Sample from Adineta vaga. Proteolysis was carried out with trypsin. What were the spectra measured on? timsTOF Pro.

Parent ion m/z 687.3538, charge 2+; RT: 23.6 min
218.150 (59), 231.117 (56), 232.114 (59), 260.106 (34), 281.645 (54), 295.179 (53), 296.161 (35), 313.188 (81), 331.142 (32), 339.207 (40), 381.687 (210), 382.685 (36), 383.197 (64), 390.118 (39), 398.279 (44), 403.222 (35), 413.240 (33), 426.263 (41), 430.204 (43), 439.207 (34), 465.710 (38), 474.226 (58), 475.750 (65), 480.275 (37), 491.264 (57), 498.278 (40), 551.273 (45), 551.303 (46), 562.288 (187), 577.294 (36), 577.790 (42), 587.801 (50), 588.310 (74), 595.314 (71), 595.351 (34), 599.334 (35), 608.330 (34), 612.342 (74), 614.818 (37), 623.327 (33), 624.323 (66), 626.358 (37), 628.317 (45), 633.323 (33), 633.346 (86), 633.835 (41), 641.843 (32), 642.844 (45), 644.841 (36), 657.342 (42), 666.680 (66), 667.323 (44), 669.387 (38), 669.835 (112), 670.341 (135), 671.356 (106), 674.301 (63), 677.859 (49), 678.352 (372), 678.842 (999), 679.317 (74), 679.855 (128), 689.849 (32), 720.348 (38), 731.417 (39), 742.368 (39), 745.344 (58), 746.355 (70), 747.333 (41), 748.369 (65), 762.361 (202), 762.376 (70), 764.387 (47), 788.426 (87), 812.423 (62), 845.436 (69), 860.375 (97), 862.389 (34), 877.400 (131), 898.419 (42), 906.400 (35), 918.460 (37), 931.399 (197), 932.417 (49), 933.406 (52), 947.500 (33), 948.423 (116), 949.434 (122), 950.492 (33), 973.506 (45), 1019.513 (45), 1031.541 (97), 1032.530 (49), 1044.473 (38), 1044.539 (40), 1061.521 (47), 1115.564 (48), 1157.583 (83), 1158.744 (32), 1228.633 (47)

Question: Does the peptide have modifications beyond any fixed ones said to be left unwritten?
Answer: Yes. Modification entry: carbamidomethylation on C10.

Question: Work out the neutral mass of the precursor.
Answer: 1372.693 Da, from (m/z − 1.00728) × 2.

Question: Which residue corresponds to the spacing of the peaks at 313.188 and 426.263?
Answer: With a residue mass of 113.084, leucine or isoleucine (L/I) matches the gap of 113.075.

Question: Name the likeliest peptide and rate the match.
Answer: {"QALLADAEAC(cam)RR": 0.99}

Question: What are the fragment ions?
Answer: b(3)-H2O at 295.18, b(3)-NH3 at 296.16, b(3) at 313.19, y(6)++ at 381.69, a(4) at 398.28, internal LLAD at 413.24, b(4) at 426.26, y(7)++ at 439.21, y(8)-H2O++ at 465.71, y(3)-NH3 at 474.23, b(5)-NH3 at 480.28, y(4) at 562.29, y(10)++ at 587.80, b(6)-NH3 at 595.31, b(6) at 612.34, y(11)-NH3++ at 614.82, y(11)++ at 623.33, y(5)-NH3 at 674.30, p-H2O++ at 678.35, p-NH3++ at 678.84, y(6)-NH3 at 745.34, y(6) at 762.36, b(8) at 812.42, y(7)-NH3 at 860.38, y(7) at 877.40, y(8)-NH3 at 931.40, y(8) at 948.42, y(8) isotope at 949.43, y(9)-NH3 at 1044.47, y(9) at 1061.52, y(10)-NH3 at 1157.58, y(11)-NH3 at 1228.63

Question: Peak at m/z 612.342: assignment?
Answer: The peak at m/z 612.342 is b(6): the first 6 residues (QALLAD), charge 1+.

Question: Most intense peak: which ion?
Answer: At m/z 678.842: p-NH3++, corresponding to the whole peptide after loss of ammonia.